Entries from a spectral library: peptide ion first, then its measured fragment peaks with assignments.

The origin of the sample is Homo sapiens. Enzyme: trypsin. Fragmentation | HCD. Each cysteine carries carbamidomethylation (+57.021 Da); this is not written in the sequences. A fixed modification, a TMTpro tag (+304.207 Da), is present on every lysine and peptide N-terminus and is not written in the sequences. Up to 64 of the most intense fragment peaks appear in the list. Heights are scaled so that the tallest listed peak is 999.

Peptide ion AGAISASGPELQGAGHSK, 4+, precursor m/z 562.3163
(110.071, 94) = imm H;
(155.082, 67) = internal GP;
(159.076, 67) = internal SA;
(183.113, 50) = internal IS-H2O;
(199.108, 68) = internal PE-CO;
(201.124, 20) = internal IS;
(227.103, 169) = internal PE;
(228.097, 55);
(230.172, 20);
(233.181, 22);
(284.124, 90) = internal GPE;
(305.215, 39) = tag ion;
(338.210, 43) = y3++;
(340.187, 56) = internal PEL;
(343.713, 163);
(352.718, 94);
(353.146, 34);
(365.235, 33);
(366.722, 28) = y4++;
(371.156, 37) = internal SGPE;
(376.253, 60) = b1;
(379.232, 23);
(397.207, 20) = internal GPEL;
(402.240, 20) = y5++;
(430.751, 111) = y6++;
(433.275, 207) = b2;
(434.259, 21);
(443.249, 66) = y10+++;
(451.322, 117) = y1;
(468.245, 25) = internal PELQ;
(476.318, 140) = a3;
(477.261, 21);
(484.240, 21);
(485.774, 49) = y7-H2O++;
(486.268, 138) = y7-NH3++;
(494.780, 43) = y7++;
(503.309, 36);
(504.312, 999) = b3;
(534.320, 38);
(538.354, 281) = y2;
(544.343, 21);
(551.322, 153) = y8++;
(589.401, 54) = a4;
(606.837, 51) = y9-H2O++;
(615.843, 65) = y9++;
(617.396, 370) = b4;
(664.370, 154) = y10++;
(675.413, 107) = y3;
(686.418, 257) = b5-H2O;
(692.880, 94) = y11++;
(704.429, 152) = b5;
(727.389, 21) = y12-H2O++;
(732.435, 160) = y4;
(736.396, 90) = y12++;
(757.456, 23) = b6-H2O;
(775.465, 38) = b6;
(803.472, 54) = y5;
(860.493, 213) = y6;
(970.541, 24) = y7-H2O;
(971.526, 72) = y7-NH3;
(988.551, 34) = y7;
(1166.591, 21);
(1167.591, 26);
(1311.646, 24)
Confidence: 0.99

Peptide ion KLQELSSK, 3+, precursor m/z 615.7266
(230.171, 213);
(232.177, 69);
(233.181, 172);
(305.215, 184) = tag ion;
(355.266, 54);
(369.263, 140) = b1++;
(388.289, 105);
(411.808, 64);
(425.805, 96) = b2++;
(451.321, 184) = y1;
(475.837, 50);
(489.834, 145) = b3++;
(538.352, 203) = y2;
(540.359, 100);
(554.356, 315) = b4++;
(576.382, 92);
(596.901, 72);
(610.897, 119) = b5++;
(625.385, 395) = y3;
(654.412, 84) = b6++;
(690.465, 52);
(706.932, 48);
(737.521, 92) = b1;
(738.467, 245) = y4;
(770.982, 76);
(806.999, 91);
(808.503, 83);
(817.526, 53);
(818.520, 57);
(828.007, 48);
(834.008, 105);
(836.517, 49);
(842.026, 179);
(842.520, 600);
(843.018, 999);
(845.023, 429);
(867.512, 178) = y5;
(946.569, 82);
(947.569, 92);
(952.588, 53);
(978.547, 57) = y6-NH3;
(995.570, 129) = y6;
(1059.651, 72);
(1060.649, 88);
(1107.705, 92) = b4;
(1108.652, 213) = y7;
(1147.684, 53);
(1220.804, 53);
(1380.821, 66);
(1451.856, 70);
(1452.854, 89);
(1459.874, 50);
(1504.880, 60);
(1505.874, 77);
(1506.869, 108);
(1520.904, 146);
(1522.891, 447);
(1524.888, 489);
(1528.908, 116);
(1530.908, 232);
(1532.914, 173);
(1534.924, 245);
(1536.923, 211);
(1553.893, 52)
Confidence: 0.99

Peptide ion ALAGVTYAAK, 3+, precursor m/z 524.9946
(111.438, 35);
(136.075, 999) = imm Y;
(154.375, 36);
(158.592, 33);
(176.263, 34);
(183.113, 57) = internal VT-H2O;
(201.123, 51) = internal VT;
(207.113, 52) = internal YA-CO;
(227.750, 114);
(233.181, 39);
(235.107, 73) = internal YA;
(237.123, 177) = internal TY-CO;
(240.134, 78);
(265.118, 45) = internal TY;
(272.305, 36);
(299.084, 38);
(305.216, 50) = tag ion;
(309.203, 50);
(376.253, 155) = b1;
(400.254, 120);
(409.260, 148);
(451.320, 350) = y1;
(489.334, 235) = b2;
(511.168, 39);
(522.358, 619) = y2;
(560.375, 287) = b3;
(593.396, 379) = y3;
(617.395, 826) = b4;
(688.468, 67) = a5;
(716.464, 223) = b5;
(756.459, 128) = y4;
(773.483, 44);
(799.500, 351) = b6-H2O;
(817.510, 228) = b6
Confidence: 0.99

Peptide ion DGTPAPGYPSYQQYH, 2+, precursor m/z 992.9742
(110.071, 419) = imm H;
(136.075, 304) = imm Y;
(155.081, 51) = internal PG;
(156.077, 999) = y1;
(167.081, 56) = internal PS-H2O;
(181.097, 44);
(185.092, 85) = internal PS;
(227.751, 103);
(230.171, 75);
(257.124, 67) = internal QQ;
(273.135, 39);
(274.119, 35);
(290.149, 99);
(292.128, 112) = internal YQ;
(301.129, 56) = y2-H2O;
(305.216, 39) = tag ion;
(318.145, 76) = internal PGY;
(319.139, 251) = y2;
(330.145, 95) = internal YPS-H2O;
(348.155, 83) = internal YPS;
(365.182, 81);
(420.187, 54) = internal YQQ;
(420.242, 237) = b1;
(429.187, 46) = y3-H2O;
(430.169, 113) = y3-NH3;
(447.198, 64) = y3;
(476.213, 165) = internal PSYQ;
(477.264, 135) = b2;
(493.239, 43);
(502.229, 43) = internal PGYPS;
(534.285, 88);
(540.219, 32);
(550.315, 176) = a3;
(557.246, 32) = y4-H2O;
(558.232, 86) = y4-NH3;
(560.301, 52) = b3-H2O;
(578.310, 581) = b3;
(586.262, 48);
(604.272, 94) = internal PSYQQ;
(682.313, 32);
(718.407, 175) = a5;
(728.391, 42) = b5-H2O;
(738.317, 35) = y5;
(739.330, 47);
(746.401, 668) = b5;
(750.318, 31);
(767.337, 65) = internal PSYQQY;
(793.352, 64);
(810.380, 31);
(811.379, 45);
(900.470, 202) = b7;
(904.395, 40) = y7-H2O;
(905.386, 75) = y7-NH3;
(921.406, 36);
(922.403, 192) = y7;
(1035.543, 181) = a8;
(1063.538, 243) = b8;
(1064.541, 286) = b8 isotope;
(1239.545, 74) = y10;
(1240.543, 166);
(1248.630, 33);
(1408.637, 54);
(1829.818, 33);
(1830.833, 48)
Confidence: 0.99

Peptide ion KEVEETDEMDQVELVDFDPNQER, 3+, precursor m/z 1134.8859
(175.119, 85) = y1;
(212.103, 13) = internal PN;
(230.171, 33);
(244.093, 21) = internal DQ;
(304.161, 14) = y2;
(305.216, 13) = tag ion;
(340.162, 16) = internal PNQ;
(369.263, 12) = b1++;
(432.219, 13) = y3;
(433.784, 31) = b2++;
(469.204, 19) = internal PNQE;
(469.321, 12);
(483.318, 27) = b3++;
(547.840, 44) = b4++;
(598.365, 15);
(609.263, 13);
(612.361, 53) = b5++;
(626.288, 69) = y5-NH3;
(643.314, 999) = y5;
(662.884, 30) = b6++;
(719.897, 17);
(720.398, 177) = b7++;
(737.517, 23) = b1;
(741.316, 13) = y6-NH3;
(758.341, 35) = y6;
(770.922, 31);
(784.416, 14);
(784.919, 166) = b8++;
(850.439, 53) = b9++;
(866.563, 18) = b2;
(898.947, 25) = b10-H2O++;
(905.409, 132) = y7;
(907.457, 30);
(907.952, 256) = b10++;
(916.466, 85);
(957.984, 49);
(962.975, 22) = b11-H2O++;
(965.630, 16) = b3;
(971.482, 17);
(971.982, 176) = b11++;
(1020.435, 117) = y8;
(1021.530, 26) = b12++;
(1022.018, 43);
(1077.530, 20) = b13-NH3++;
(1086.037, 68) = b13++;
(1094.674, 20) = b4;
(1119.503, 88) = y9;
(1223.713, 19) = b5;
(1232.587, 74) = y10;
(1279.650, 13);
(1283.666, 13);
(1284.669, 16);
(1343.618, 18) = y11-H2O;
(1361.630, 93) = y11;
(1439.791, 20) = b7;
(1460.697, 41) = y12;
(1568.836, 14) = b8;
(1571.733, 26) = y13-NH3;
(1588.758, 25) = y13;
(1654.765, 17);
(1657.767, 13);
(1658.770, 17);
(1703.780, 19) = y14;
(1814.893, 14) = b10
Confidence: 0.99